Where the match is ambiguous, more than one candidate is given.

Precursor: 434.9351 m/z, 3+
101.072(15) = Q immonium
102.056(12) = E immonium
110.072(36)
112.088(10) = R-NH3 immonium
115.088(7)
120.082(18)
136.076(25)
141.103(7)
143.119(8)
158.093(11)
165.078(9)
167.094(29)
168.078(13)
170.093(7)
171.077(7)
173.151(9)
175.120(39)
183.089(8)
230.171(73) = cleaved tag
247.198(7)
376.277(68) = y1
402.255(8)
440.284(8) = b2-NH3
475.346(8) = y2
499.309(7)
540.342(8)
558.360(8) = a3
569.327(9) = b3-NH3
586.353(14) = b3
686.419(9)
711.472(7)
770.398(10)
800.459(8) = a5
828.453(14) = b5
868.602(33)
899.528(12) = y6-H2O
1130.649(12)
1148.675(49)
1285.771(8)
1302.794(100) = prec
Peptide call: (+229.16)-RAEQNVK(+229.16)
Estimated probability: 95%
Intensity explained: 48%
Cleavages seen: 3 of 6
Species: Cupriavidus necator
Residues whose order the peaks leave open: R1-E3, Q4-N5

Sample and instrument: Material from Cupriavidus necator H16 was analysed. Recorded for this sample: strain: H16; material: cells. Digestion protease: trypsin. The instrument used was Q Exactive. Multiply charged fragments may be listed at their singly charged m/z, since the data were charge-deconvoluted.